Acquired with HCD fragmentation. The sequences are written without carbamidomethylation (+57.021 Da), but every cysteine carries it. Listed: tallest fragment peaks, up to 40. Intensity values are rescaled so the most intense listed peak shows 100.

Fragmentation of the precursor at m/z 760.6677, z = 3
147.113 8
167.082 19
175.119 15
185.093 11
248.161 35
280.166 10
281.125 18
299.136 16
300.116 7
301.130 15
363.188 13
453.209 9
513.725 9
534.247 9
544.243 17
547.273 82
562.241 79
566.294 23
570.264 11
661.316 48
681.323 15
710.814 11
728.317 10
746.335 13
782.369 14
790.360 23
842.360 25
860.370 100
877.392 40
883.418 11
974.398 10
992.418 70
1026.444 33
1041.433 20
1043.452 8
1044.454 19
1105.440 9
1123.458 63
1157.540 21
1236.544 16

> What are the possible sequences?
{"HYGGFPSNPSLMDSENPSDTK": "high, 99%"}

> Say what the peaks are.
147.113 = y1, 167.082 = internal PS-H2O, 185.093 = internal PS, 248.161 = y2, 281.125 = internal PSN-H2O, 299.136 = internal PSN, 301.130 = b2, 363.188 = y3, 513.725 = b10-H2O++, 534.247 = a5, 544.243 = internal PSLMD, 547.273 = y5, 562.241 = b5, 570.264 = b11-H2O++, 661.316 = y6, 710.814 = y13++, 728.317 = b7-H2O, 790.360 = y7, 842.360 = b8-H2O, 860.370 = b8, 877.392 = y8, 974.398 = y9-H2O, 992.418 = y9, 1026.444 = b10-H2O, 1044.454 = b10, 1105.440 = y10-H2O, 1123.458 = y10, 1157.540 = b11, 1236.544 = y11

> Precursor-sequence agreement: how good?
m/z (calc) = 760.6673; error = +0.5 ppm.